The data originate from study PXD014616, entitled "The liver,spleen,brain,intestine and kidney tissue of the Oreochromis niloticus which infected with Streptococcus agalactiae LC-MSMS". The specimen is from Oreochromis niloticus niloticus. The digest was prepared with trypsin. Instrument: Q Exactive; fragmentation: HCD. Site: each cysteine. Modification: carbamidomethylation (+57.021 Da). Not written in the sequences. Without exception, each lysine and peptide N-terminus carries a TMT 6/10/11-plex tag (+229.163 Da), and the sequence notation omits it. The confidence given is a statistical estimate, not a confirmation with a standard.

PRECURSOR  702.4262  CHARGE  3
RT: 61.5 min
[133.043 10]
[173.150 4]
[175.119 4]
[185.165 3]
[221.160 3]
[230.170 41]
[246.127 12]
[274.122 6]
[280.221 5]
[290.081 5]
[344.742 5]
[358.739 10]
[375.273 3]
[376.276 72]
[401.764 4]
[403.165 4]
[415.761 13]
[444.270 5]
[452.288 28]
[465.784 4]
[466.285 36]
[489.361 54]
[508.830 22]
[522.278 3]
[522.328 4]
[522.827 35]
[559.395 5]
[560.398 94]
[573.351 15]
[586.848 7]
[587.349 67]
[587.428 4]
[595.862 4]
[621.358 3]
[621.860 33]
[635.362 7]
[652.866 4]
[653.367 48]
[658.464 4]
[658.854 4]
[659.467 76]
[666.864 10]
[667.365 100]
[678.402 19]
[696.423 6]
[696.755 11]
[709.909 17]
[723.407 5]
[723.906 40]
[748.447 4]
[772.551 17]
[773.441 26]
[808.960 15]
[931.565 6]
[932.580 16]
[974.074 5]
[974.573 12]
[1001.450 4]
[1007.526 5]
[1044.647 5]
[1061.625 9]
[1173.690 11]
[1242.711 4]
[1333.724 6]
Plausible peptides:
#1 KENTLECIVAIK | very high, 99%
Modified residues: only the fixed ones
Error: +1.6 ppm
Intensity explained: 72%
Bonds covered: 11 of 11
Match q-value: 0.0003
Order not shown by the fragments: none
Identified fragments:
imm C(cam) 133.043
whole tag 230.170
int CI-CO 246.127
int CI 274.122
int EC 290.081
b2++ 358.739
y1+ 376.276
int LEC 403.165
b3++ 415.761
b4++ 466.285
y2+ 489.361
b5++ 522.827
y3+ 560.398
b6++ 587.349
b1+ 587.428
b7-NH3++ 658.854
y4+ 659.467
b7++ 667.365
prec-H2O+++ 696.423
prec-NH3+++ 696.755
b8++ 723.906
y5+ 772.551
b9++ 773.441
b10++ 808.960
b4+ 931.565
y6+ 932.580
b5+ 1044.647
y7+ 1061.625
b6+ 1173.690
b7+ 1333.724